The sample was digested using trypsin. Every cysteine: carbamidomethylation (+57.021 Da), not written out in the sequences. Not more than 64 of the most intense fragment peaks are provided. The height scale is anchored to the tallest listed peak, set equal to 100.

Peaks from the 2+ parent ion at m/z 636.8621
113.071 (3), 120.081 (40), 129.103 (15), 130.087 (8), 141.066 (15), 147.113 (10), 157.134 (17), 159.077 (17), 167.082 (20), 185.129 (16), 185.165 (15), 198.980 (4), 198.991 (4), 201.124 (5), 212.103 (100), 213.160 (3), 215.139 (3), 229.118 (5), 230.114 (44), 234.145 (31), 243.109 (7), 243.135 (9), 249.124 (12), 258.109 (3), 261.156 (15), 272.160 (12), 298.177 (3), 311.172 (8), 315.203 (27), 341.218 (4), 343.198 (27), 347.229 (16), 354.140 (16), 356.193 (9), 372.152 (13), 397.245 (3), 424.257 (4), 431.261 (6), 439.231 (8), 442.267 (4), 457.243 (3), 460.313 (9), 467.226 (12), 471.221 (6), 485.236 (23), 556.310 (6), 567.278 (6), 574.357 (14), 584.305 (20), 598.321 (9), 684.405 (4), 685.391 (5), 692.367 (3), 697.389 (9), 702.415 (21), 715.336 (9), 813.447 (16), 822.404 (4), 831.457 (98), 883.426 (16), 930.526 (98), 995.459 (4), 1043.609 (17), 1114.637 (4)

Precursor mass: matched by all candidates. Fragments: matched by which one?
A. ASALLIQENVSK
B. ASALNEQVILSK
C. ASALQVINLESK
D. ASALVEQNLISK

D, sequence ASALVEQNLISK. Compare the matched b and y ions: 8 for A, 11 for B, 8 for C and 14 for D.

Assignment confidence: 99%
Ions assigned: 212.103: b3-H2O, 930.526: y8, 831.457: y7, 230.114: b3, 234.145: y2, 343.198: b4, 315.203: a4, 485.236: int EQNL, 702.415: y6, 157.134: int AL-CO, 1043.609: y9, 159.077: b2, 813.447: y7-H2O, 347.229: y3, 185.129: int AL, 354.140: int EQN-H2O, 141.066: b2-H2O, 185.165: int LV-CO, 129.103: y1-H2O, 574.357: y5, 372.152: int EQN, 272.160: int SAL, 147.113: y1, 356.193: int QNL, 460.313: y4, 130.087: y1-NH3, 243.109: int QN, 471.221: int VEQN, 229.118: int VE, 201.124: int IS, 685.391: y6-NH3, 341.218: int NLI, 424.257: b5-H2O, 442.267: b5, 684.405: y6-H2O, 1114.637: y10, 213.160: int LV, 258.109: int EQ